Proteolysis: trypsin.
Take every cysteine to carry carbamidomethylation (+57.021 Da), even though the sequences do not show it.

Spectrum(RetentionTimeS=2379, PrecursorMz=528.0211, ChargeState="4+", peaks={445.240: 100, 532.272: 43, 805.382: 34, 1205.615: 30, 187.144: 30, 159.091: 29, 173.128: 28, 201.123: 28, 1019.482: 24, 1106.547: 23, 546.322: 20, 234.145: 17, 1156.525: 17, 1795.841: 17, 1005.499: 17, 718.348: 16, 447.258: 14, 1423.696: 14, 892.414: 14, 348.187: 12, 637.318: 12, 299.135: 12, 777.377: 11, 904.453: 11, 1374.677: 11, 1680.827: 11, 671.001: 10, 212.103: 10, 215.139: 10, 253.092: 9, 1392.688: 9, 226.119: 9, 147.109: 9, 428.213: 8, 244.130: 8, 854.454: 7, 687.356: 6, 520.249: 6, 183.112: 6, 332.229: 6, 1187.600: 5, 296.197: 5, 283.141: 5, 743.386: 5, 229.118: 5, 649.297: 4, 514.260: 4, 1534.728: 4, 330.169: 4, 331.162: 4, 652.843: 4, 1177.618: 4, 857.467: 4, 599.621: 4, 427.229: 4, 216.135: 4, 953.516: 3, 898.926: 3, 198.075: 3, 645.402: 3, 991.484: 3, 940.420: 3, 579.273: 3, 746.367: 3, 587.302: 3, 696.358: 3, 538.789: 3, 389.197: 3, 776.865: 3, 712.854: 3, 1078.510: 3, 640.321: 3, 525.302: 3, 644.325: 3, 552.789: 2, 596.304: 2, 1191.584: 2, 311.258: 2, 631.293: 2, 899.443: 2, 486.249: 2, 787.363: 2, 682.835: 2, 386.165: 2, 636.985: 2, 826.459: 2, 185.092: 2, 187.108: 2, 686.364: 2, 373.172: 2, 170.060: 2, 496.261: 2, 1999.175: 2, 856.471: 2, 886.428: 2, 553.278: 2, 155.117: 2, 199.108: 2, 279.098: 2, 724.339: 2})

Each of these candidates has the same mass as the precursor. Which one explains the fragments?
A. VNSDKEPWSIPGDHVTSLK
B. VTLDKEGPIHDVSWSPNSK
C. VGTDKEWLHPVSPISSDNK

Option B, VTLDKEGPIHDVSWSPNSK. Count of matched b and y ions: 2 for A, 22 for B and 2 for C.

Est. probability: 99%
Peak identities:
mz,ion
234.145,y2
348.187,y3
445.240,y4
532.272,y5
718.348,y6
805.382,y7
904.453,y8
1019.482,y9
1156.525,y10
1423.696,y13
776.865,y14^2
1680.827,y15
1795.841,y16
636.985,y17^3
1005.499,y18^2
201.123,b2
686.364,b6
743.386,b7
953.516,b9
1205.615,b11
652.843,b12^2
696.358,b13^2
216.135,y2-H2O
331.162,y3-NH3
427.229,y4-H2O
428.213,y4-NH3
514.260,y5-H2O
787.363,y7-H2O
886.428,y8-H2O
1534.728,y14-H2O
183.112,b2-H2O
296.197,b3-H2O
1187.600,b11-H2O
644.325,b12-NH3^2
1374.677,b13-NH3
687.356,b13-H2O^2
173.128,a2
1177.618,a11
185.092,SP internal
187.108,VS internal
187.144,TL-CO internal
212.103,PN internal
215.139,TL internal
229.118,LD internal
244.130,DK internal
253.092,HD internal
299.135,SPN internal
373.172,DKE internal
386.165,SPNS internal
159.091,immonium W